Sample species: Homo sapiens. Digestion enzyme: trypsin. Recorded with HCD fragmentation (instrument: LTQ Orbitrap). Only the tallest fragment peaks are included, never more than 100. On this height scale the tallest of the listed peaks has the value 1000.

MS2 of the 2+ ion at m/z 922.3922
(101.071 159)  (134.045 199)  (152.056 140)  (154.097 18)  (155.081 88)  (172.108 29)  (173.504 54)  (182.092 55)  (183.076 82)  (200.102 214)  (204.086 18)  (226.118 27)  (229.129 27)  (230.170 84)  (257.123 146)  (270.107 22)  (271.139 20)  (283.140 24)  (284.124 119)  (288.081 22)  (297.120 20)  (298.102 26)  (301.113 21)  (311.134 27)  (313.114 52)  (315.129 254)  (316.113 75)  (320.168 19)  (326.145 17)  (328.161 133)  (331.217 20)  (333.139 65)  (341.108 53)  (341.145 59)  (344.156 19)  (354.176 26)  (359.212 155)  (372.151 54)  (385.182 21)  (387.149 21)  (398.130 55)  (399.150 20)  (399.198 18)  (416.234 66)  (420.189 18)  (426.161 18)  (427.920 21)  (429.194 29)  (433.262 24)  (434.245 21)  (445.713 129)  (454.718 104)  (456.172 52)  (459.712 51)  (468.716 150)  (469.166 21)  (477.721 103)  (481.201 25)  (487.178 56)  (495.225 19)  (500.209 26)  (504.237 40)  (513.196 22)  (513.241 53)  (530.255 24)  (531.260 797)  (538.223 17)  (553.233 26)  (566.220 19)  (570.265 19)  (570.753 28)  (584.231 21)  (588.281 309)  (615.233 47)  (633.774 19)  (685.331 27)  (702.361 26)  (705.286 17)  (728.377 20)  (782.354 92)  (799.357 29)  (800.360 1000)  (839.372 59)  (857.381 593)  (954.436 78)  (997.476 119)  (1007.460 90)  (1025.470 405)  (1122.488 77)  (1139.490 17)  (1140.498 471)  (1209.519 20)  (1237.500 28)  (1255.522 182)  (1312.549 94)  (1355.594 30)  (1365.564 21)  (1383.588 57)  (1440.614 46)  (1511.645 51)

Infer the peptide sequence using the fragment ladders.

For precursor m/z 922.3922 and charge 2+: neutral mass 1842.770 Da.

From the N-terminus, the b series, with one proton (1.007) as its origin:
b1 359.212: +358.205 = E with the terminal +229.16
b2 416.234: +57.022 = G
b3 531.260: +115.026 = D
b4 588.281: +57.021 = G
b5 685.331: +97.050 = P
b6 800.360: +115.029 = D
b7 857.381: +57.021 = G
b8 954.436: +97.055 = P
b9 1025.470: +71.034 = A
b10 1140.498: +115.028 = D
b11 1255.522: +115.024 = D
b12 1312.549: +57.027 = G
b13 1383.588: +71.039 = A
b14 1440.614: +57.026 = G
b15 1511.645: +71.031 = A
Last b ion to MH+ minus water: 314.12 = a gap that may be Q + W (this step gives no order)

Sequence with mass gaps: [TMT6plex]-EGDGPDGPADDGAGA<314.12>.

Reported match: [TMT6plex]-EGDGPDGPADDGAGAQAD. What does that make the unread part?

QAD weighs 314.123, for the gap of 314.12.
Its calculated mass is 1842.771 Da, and the precursor gives 1842.770.

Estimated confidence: firm
Assigned peaks:
101.071  imm Q
134.045  y1
155.081  internal-GP
172.108  internal-AQ-CO
200.102  internal-AQ
226.118  internal-GPA
230.170  cleaved tag
257.123  internal-GAQ
270.107  internal-DGP
271.139  internal-AQA
284.124  internal-PAD
288.081  internal-DDG
301.113  internal-DGAG
315.129  y3-H2O
316.113  y3-NH3
328.161  internal-AGAQ
331.217  a1
333.139  y3
341.145  internal-DGPA
359.212  b1
387.149  y4-NH3
399.150  internal-PADD
416.234  b2
456.172  internal-PADDG
531.260  b3
570.265  b4-H2O
588.281  b4
685.331  b5
782.354  b6-H2O
800.360  b6
839.372  b7-H2O
857.381  b7
954.436  b8
997.476  a9
1007.460  b9-H2O
1025.470  b9
1122.488  b10-H2O
1140.498  b10
1255.522  b11
1312.549  b12
1355.594  a13
1365.564  b13-H2O
1383.588  b13
1440.614  b14
1511.645  b15